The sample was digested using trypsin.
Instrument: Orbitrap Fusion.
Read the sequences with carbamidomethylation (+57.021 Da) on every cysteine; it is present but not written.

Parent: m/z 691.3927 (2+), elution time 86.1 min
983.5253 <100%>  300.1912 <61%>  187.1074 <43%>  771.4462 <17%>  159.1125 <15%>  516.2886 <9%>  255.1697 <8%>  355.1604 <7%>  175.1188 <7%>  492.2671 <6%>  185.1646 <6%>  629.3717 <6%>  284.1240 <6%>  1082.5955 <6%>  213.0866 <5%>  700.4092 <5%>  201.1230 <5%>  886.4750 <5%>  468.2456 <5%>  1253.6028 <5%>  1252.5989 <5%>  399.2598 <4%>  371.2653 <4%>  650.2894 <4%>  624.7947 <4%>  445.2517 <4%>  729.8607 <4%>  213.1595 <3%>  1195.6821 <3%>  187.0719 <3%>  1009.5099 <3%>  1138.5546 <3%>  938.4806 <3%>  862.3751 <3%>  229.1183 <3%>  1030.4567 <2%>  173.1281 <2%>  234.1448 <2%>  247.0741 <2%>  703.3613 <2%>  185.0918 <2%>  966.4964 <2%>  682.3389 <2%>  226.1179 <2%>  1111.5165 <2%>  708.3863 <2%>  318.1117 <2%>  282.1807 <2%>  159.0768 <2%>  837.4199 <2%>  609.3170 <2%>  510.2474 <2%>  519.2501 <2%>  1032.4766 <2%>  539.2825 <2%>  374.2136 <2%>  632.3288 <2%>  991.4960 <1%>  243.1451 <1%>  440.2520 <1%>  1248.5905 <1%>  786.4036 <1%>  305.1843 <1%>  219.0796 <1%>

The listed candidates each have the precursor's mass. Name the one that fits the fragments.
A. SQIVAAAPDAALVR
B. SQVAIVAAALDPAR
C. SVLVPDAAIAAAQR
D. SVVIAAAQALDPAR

Choose C, SVLVPDAAIAAAQR. Matched b and y fragment ions: 1 for A, 1 for B, 15 for C and 6 for D.

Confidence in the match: 0.99
Identified fragments: 159.1125 -> a2 | 175.1188 -> y1 | 185.0918 -> internal PD-CO | 185.1646 -> internal VL-CO | 187.1074 -> b2 | 213.0866 -> internal PD | 213.1595 -> internal VL | 282.1807 -> b3-H2O | 284.1240 -> internal PDA | 300.1912 -> b3 | 355.1604 -> internal PDAA | 371.2653 -> a4 | 374.2136 -> y3 | 399.2598 -> b4 | 445.2517 -> y4 | 492.2671 -> y10++ | 516.2886 -> y5 | 539.2825 -> internal PDAAIA | 629.3717 -> y6 | 700.4092 -> y7 | 771.4462 -> y8 | 886.4750 -> y9 | 966.4964 -> y10-NH3 | 983.5253 -> y10 | 1082.5955 -> y11 | 1195.6821 -> y12
Probably co-isolated: ADMDALPIHEQTGLDYASK (3+, m/z 692.33): 187.0719 -> b2 | 234.1448 -> y2 | 305.1843 -> y3 | 318.1117 -> b3 | 468.2456 -> y4 | 1248.5905 -> y11